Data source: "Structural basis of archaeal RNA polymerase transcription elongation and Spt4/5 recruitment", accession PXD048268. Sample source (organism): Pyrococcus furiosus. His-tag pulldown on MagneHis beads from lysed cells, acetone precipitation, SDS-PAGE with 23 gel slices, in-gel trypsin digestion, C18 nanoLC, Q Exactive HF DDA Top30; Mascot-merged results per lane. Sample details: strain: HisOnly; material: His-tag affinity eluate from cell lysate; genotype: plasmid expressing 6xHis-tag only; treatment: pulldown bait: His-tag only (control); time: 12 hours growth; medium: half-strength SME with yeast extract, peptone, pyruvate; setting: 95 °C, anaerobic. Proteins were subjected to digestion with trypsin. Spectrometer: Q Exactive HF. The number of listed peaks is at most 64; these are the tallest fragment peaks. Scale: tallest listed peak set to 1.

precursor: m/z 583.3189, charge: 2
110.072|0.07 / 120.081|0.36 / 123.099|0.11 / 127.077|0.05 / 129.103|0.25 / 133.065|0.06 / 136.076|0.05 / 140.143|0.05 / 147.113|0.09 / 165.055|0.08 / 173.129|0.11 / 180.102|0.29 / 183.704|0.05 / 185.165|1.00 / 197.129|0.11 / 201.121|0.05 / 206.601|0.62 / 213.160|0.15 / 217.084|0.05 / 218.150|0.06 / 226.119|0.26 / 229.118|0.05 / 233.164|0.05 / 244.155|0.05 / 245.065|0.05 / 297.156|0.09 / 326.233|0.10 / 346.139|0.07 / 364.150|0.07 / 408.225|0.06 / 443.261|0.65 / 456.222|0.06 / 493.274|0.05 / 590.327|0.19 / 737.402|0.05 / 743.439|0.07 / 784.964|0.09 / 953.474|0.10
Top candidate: VIDTFFPQAK (very strong, 99%)
PTMs: none; Monoisotopic mass: 1164.6179 Da; Share of listed intensity explained: 61%; Bond coverage: 6 of 9; Protein's organism: Pyrococcus furiosus
What each peak is:
immonium F	120.081
y1-H2O	129.103
y1	147.113
a2	185.165
y2-NH3	201.121
b2	213.160
internal DT	217.084
y2	218.150
internal PQ	226.119
internal ID	229.118
internal PQA	297.156
internal DTF-H2O	346.139
internal DTF	364.150
y4	443.261
y5	590.327
y6	737.402
y8	953.474